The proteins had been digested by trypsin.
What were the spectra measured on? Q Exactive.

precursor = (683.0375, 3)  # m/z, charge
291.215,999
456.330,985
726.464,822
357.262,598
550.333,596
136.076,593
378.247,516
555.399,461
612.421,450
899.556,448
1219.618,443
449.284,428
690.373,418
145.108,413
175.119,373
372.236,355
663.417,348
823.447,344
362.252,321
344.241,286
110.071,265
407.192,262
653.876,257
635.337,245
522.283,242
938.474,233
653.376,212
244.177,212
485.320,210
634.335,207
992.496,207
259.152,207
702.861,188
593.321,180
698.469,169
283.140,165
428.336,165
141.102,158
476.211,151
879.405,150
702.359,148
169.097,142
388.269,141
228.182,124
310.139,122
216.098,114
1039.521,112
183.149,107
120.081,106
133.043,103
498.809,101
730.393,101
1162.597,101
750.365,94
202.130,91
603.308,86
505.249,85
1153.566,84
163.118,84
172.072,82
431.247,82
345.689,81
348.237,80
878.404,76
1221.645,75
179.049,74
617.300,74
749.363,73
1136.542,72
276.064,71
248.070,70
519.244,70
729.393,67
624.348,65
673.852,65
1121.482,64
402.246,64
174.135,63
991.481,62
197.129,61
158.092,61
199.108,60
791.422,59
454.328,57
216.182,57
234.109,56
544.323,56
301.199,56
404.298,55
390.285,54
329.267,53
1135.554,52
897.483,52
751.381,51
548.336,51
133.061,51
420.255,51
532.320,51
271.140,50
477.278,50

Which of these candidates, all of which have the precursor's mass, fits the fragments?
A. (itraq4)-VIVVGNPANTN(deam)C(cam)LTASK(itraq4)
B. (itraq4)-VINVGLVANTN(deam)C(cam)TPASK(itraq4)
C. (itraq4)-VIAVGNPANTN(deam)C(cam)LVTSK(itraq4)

The answer is (itraq4)-VIVVGNPANTN(deam)C(cam)LTASK(itraq4), option A. How many b and y ions does each candidate match? 15 for A, 5 for B and 4 for C.

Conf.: near certain, 98%
Peak annotations: 133.043: Imm-C(cam), 141.102: int PA-CO, 145.108: whole tag, 169.097: int PA, 172.072: int GN, 216.098: int NT, 216.182: a1, 244.177: b1, 248.070: int N(deam)C(cam)-CO, 271.140: int VGN, 276.064: int N(deam)C(cam), 283.140: int NPA, 291.215: y1, 329.267: a2, 357.262: b2, 378.247: y2, 428.336: a3, 449.284: y3, 456.330: b3, 532.320: y4-H2O, 550.333: y4, 555.399: b4, 612.421: b5, 663.417: y5, 698.469: a6, 726.464: b6, 823.447: y6, 938.474: y7, 1039.521: y8, 1135.554: y9-H2O, 1136.542: y9-NH3, 1153.566: y9